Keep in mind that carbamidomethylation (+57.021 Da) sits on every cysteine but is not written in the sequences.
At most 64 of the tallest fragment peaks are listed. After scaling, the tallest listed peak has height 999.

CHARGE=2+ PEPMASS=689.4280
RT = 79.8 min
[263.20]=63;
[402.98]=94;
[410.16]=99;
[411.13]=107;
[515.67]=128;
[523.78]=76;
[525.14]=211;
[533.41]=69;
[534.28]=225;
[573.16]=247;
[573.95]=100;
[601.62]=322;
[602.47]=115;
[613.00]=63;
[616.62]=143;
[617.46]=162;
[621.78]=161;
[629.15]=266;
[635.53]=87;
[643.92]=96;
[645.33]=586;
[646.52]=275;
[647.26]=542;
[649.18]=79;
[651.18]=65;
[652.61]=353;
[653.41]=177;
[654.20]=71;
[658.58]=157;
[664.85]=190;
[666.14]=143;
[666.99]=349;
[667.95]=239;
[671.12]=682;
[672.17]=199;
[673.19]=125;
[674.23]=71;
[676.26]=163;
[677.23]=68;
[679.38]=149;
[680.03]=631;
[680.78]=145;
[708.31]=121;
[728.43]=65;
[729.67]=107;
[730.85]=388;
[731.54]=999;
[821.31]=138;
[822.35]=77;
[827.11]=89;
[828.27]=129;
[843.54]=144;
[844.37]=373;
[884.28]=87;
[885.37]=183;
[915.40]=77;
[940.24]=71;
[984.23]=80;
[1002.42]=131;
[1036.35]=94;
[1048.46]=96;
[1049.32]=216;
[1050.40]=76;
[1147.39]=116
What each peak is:
263.20 → b2
534.28 → b5
647.26 → b6
680.03 → precursor-18^2
731.54 → y7
844.37 → y8
915.40 → y9
1002.42 → y10
Call: YVISAIPPVLTAK(+6.02) [almost certain, 99%]
Molecular formula: C60[13C]6H110N14O17 | Precursor error: +2.9 ppm | Bonds covered: 5 of 12 | Residues whose order the peaks leave open: Y1-V2, P7-K13

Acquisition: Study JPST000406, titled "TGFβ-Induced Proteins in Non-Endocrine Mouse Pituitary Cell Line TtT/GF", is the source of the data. The analysed material came from Mus musculus. Experimental condition: strain: TtT/GF; material: cultured cells; silac mix: vehicle (light) and SB431542 TGFβ receptor I inhibitor (heavy); fraction: fraction 20. The protein sample was treated with trypsin for digestion. The mass spectrometer used for acquisition was LTQ Orbitrap. Low-resolution MS/MS; allow 0.5 m/z on fragment masses.